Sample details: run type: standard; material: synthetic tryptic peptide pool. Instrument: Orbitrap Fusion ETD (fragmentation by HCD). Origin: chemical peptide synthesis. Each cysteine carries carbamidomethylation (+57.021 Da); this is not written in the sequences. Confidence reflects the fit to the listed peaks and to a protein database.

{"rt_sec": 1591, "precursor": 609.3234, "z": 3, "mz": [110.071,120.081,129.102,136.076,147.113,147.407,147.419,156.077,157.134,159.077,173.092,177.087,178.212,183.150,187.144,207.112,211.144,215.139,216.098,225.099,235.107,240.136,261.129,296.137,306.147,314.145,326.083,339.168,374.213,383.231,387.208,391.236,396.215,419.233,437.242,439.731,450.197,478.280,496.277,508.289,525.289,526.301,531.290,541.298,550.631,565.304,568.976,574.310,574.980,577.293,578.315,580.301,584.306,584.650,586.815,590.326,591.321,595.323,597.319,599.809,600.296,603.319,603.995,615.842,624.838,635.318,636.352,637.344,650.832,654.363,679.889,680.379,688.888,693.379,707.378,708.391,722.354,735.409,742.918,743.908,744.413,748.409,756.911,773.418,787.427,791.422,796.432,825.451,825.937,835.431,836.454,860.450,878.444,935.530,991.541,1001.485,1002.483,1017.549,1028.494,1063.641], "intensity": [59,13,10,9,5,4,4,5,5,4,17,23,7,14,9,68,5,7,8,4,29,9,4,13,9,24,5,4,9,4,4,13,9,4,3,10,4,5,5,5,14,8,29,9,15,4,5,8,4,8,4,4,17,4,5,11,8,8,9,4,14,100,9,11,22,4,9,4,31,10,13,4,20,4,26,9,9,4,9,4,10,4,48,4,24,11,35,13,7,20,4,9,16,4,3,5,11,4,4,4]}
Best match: SFSQKGSLISHQLVHTG
Match confidence: near certain, 99%
PTMs: none
Theoretical neutral mass: 1824.9482 Da
Precursor mass error: +0.1 ppm
Matched intensity: 68%
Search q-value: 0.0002
Neutral mass: 1824.948 Da
Peak assignments: precursor-H2O³⁺ (603.319) | y4²⁺ (207.112) | imm(H) (110.071) | b14²⁺ (756.911) | y15²⁺ (796.432) | b12²⁺ (650.832) | b2 (235.107) | y15³⁺ (531.290) | b13²⁺ (707.378) | y3 (314.145) | y15-H2O²⁺ (787.427) | y2 (177.087) | y12²⁺ (624.838) | b8 (835.431) | y13²⁺ (688.888) | y8 (878.444) | y3-H2O (296.137) | imm(F) (120.081) | y13-H2O²⁺ (679.889) | b15²⁺ (825.451) | y7 (791.422) | y12-H2O²⁺ (615.842) | y6 (654.363) | y8²⁺ (439.731) | y14-NH3²⁺ (744.413) | y7²⁺ (396.215) | y8-H2O (860.450) | b7 (722.354) | y6-H2O (636.352) | y5 (526.301) | int(SQ) (216.098) | int(HQLV) (478.280) | b11²⁺ (586.815) | y9²⁺ (496.277) | y5-H2O (508.289) | y7-H2O (773.418) | y2-H2O (159.077) | y13-NH3²⁺ (680.379) | b14-NH3²⁺ (748.409) | y14-H2O²⁺ (743.908) | y7-H2O²⁺ (387.208) | b5 (578.315) | y6-NH3 (637.344) | b10-H2O (1017.549) | b4 (450.197) | int(SH) (225.099) | b6 (635.318) | y9 (991.541)